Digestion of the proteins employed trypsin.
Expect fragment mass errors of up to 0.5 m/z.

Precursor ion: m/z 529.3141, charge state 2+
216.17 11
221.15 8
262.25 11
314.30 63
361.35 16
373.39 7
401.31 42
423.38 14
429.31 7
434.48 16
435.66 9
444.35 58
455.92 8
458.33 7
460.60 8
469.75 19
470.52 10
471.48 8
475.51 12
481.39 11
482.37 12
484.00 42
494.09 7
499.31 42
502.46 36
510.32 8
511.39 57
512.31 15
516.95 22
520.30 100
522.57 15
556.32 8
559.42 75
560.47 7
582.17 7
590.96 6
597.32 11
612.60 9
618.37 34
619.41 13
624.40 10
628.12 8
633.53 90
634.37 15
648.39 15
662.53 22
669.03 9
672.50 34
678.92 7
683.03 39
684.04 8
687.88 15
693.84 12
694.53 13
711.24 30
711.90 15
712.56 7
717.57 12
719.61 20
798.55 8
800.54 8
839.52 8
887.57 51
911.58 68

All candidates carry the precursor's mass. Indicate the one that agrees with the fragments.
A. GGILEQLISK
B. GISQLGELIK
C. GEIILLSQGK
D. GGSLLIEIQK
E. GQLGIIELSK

Option B. The matched b and y ions number 5 for A, 11 for B, 1 for C, 2 for D and 4 for E.

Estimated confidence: high
Annotated peaks:
y3 373.39
y8²⁺ 444.35
b5-H2O 481.39
b5-NH3 482.37
b5 499.31
y4 502.46
parent-H2O²⁺ 520.30
b6 556.32
y5 559.42
y5 M+1 560.47
y6 672.50
b8 798.55
y7 800.54
y8 887.57
b9 911.58